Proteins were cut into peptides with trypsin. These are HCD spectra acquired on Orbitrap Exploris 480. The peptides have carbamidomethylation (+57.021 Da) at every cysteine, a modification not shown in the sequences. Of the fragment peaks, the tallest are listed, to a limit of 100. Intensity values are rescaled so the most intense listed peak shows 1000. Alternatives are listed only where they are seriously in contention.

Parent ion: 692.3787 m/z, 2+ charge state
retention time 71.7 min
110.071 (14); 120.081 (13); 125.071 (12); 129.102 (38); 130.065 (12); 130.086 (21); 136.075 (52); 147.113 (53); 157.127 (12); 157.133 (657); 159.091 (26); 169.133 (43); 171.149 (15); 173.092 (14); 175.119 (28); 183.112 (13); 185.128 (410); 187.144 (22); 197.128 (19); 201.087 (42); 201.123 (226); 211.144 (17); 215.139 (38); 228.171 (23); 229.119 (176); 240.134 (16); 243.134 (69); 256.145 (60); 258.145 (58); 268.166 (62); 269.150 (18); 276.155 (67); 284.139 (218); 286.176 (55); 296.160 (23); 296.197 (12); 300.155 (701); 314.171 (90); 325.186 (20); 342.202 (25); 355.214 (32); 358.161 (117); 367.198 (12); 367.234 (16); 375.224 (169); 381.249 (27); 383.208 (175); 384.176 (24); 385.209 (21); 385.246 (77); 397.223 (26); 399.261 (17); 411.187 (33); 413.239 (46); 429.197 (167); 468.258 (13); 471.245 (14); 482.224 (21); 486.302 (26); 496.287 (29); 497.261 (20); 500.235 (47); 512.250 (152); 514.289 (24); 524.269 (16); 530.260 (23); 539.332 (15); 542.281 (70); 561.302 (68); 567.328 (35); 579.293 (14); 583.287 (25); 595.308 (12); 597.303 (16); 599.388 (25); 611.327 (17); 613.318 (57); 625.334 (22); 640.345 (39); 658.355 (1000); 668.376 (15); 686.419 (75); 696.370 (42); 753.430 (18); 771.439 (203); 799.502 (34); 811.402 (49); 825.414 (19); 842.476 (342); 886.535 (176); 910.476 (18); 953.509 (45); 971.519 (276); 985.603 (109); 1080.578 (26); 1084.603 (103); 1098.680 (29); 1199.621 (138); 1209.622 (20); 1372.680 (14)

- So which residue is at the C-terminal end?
  Lysine (K)

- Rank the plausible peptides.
  ALDLEALPWVEK (0.99)

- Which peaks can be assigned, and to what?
  129.102 = y1-H2O | 130.086 = y1-NH3 | 147.113 = y1 | 157.133 = a2 | 159.091 = imm. W | 173.092 = EA-CO internal | 185.128 = b2 | 201.087 = EA internal | 201.123 = LD-CO internal | 211.144 = LP internal | 215.139 = LE-CO internal | 229.119 = LD internal | 243.134 = LE internal | 256.145 = PW-CO internal | 258.145 = y2-H2O | 276.155 = y2 | 284.139 = PW internal | 296.160 = LEA-H2O internal | 300.155 = b3 | 314.171 = LEA internal | 342.202 = LDL internal | 358.161 = DLE internal | 375.224 = y3 | 383.208 = PWV internal | 385.246 = a4 | 397.223 = LPW internal | 413.239 = b4 | 429.197 = DLEA internal | 468.258 = ALPW internal | 471.245 = LDLE internal | 496.287 = LPWV internal | 512.250 = PWVE internal | 514.289 = a5 | 524.269 = b5-H2O | 542.281 = b5 | 561.302 = y4 | 595.308 = b6-H2O | 613.318 = b6 | 640.345 = y5-H2O | 658.355 = y5 | 753.430 = y6-H2O | 771.439 = y6 | 842.476 = y7 | 953.509 = y8-H2O | 971.519 = y8 | 1084.603 = y9 | 1199.621 = y10
Probable co-eluting peptide: IATLVSLSLTPLR (2+, m/z 692.43): 175.119 = y1 | 286.176 = b3 | 399.261 = b4 | 486.302 = y4 | 599.388 = y5 | 686.419 = y6 | 799.502 = y7 | 886.535 = y8 | 985.603 = y9 | 1098.680 = y10